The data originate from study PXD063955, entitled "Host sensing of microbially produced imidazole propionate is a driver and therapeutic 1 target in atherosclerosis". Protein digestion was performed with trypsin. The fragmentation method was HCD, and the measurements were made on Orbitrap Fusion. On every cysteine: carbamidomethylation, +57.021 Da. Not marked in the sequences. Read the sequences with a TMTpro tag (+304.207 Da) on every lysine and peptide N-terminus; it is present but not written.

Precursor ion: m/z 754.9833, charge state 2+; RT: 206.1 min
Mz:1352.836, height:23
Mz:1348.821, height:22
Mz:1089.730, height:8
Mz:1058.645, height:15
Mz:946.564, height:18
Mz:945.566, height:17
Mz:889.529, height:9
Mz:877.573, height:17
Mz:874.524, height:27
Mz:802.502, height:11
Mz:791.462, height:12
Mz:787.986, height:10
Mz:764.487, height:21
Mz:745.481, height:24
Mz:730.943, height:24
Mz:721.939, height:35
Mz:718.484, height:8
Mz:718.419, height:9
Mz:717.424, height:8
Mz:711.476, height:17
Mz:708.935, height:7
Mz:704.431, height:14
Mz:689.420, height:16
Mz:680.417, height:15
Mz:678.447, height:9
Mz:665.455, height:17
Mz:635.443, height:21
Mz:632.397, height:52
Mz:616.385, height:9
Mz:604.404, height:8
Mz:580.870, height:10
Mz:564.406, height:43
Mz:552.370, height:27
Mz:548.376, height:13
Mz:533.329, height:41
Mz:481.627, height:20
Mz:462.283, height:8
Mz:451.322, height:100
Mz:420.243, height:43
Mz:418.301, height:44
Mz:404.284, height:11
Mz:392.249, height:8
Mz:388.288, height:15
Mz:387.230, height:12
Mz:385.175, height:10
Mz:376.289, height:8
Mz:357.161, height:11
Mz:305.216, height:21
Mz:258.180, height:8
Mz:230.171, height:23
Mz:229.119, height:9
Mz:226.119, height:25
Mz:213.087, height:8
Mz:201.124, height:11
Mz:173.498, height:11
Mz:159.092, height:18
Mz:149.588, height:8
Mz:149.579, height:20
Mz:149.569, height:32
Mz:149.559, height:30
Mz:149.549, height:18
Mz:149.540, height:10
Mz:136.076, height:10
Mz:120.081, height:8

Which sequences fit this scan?
DLVIEALK
How sure: 0.99
Not ruled out: none found

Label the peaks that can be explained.
451.322 is y1, 564.406 is y2, 635.443 is y3, 764.487 is y4, 877.573 is y5, 1089.730 is y7, 420.243 is b1, 533.329 is b2, 632.397 is b3, 745.481 is b4, 874.524 is b5, 945.566 is b6, 1058.645 is b7, 392.249 is a1, 604.404 is a3, 305.216 is whole tag, 946.564 is b6 isotope